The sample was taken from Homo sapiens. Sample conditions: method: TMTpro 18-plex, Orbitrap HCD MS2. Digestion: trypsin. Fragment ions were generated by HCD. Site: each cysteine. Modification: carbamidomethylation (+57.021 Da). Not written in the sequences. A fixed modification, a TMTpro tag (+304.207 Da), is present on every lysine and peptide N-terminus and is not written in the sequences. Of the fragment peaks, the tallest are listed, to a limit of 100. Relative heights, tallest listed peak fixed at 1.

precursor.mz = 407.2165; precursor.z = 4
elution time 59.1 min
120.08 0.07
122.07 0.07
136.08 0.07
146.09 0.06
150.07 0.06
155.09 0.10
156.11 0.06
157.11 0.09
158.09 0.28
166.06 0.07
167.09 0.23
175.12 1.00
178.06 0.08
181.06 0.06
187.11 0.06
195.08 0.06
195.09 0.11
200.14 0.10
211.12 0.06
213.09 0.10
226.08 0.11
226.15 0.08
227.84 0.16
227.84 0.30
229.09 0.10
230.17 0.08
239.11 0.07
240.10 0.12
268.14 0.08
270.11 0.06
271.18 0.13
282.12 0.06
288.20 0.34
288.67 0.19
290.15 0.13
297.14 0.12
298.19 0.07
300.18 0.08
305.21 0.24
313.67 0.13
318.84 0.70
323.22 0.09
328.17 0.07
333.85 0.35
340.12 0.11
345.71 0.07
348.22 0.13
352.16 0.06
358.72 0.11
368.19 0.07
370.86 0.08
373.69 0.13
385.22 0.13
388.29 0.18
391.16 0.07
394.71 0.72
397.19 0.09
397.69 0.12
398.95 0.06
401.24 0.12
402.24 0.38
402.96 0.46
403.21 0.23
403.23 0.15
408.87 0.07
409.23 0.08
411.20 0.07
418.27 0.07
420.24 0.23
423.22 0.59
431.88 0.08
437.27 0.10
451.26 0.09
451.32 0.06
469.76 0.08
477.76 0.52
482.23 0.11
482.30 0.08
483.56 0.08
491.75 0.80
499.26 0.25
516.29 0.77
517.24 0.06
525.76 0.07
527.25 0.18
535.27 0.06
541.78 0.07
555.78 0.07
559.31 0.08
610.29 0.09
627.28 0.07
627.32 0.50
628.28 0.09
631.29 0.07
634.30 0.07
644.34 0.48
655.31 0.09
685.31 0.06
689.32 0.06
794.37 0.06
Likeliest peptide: DRPDGHQNNLR
Estimated probability: 0.99
Formula: C60[13C]7H109N23[15N]2O22
Precursor mass error: +0.9 ppm
Explained intensity: 55%
Cleavages seen: 9 of 10
Protein match: Importin subunit beta-1 (KPNB1, Q14974)
Location: 515-525
Observed mass: 1624.837 Da
Peptide ends: one end was not made by the enzyme
Interpreted peaks: 157.11 is y1-H2O, 158.09 is y1-NH3, 167.09 is internal GH-CO, 175.12 is y1, 195.09 is internal GH, 213.09 is internal PD, 229.09 is internal NN, 270.11 is internal PDG, 271.18 is y2-NH3, 288.20 is y2, 288.67 is b2++, 305.21 is intact tag, 328.17 is b6+++, 370.86 is b7+++, 385.22 is y3-NH3, 394.71 is b4++, 402.24 is y3, 402.96 is parent-NH3++++, 403.21 is parent-NH3++++ isotope, 408.87 is b8+++, 411.20 is y7-NH3++, 420.24 is b1, 423.22 is b5++, 491.75 is b6++, 499.26 is y4-NH3, 516.29 is y4, 517.24 is y9-NH3++, 525.76 is y9++, 555.78 is b7++, 559.31 is b2-NH3, 627.32 is y5-NH3, 644.34 is y5